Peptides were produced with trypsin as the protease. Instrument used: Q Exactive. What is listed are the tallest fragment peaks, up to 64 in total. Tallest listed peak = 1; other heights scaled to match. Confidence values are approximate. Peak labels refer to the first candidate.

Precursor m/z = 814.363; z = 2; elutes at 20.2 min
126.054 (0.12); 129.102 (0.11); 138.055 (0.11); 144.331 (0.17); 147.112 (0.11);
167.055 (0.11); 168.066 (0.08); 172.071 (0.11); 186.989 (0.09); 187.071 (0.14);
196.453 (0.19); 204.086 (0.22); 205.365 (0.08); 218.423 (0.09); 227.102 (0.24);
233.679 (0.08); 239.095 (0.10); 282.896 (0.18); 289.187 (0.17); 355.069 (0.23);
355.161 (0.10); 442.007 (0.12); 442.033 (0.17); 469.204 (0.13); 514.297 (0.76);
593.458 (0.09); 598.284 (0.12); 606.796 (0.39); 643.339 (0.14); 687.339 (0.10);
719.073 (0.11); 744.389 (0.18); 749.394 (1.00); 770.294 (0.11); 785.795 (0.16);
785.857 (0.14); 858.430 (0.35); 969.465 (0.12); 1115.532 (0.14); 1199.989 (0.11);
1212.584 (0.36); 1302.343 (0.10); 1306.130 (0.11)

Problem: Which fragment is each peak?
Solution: 147.11 (y1); 289.19 (y3); 514.30 (y5); 643.34 (y6); 744.39 (y7); 858.43 (y8); 1115.53 (y10); 1212.58 (y11); 606.80 (y11(2+)); 785.86 (y15(2+)); 172.07 (b3); 770.29 (b8); 129.10 (y1-18); 969.47 (y9-17); 598.28 (y11-17(2+)); 187.07 (int. GE); 227.10 (int. PE); 355.16 (int. PEQ); 469.20 (int. PEQN)

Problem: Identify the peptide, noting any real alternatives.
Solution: GGGEDPEQNTEPQAAK - 99%

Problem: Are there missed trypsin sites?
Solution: No, none.

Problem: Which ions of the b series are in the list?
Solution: b3 and b8.

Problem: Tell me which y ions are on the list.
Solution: y1, y3, y5, y6, y7, y8, y10, y11 and y15.

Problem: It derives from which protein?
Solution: BRCA1-associated protein (BRAP, A0A671TXP1), residues 83 to 98.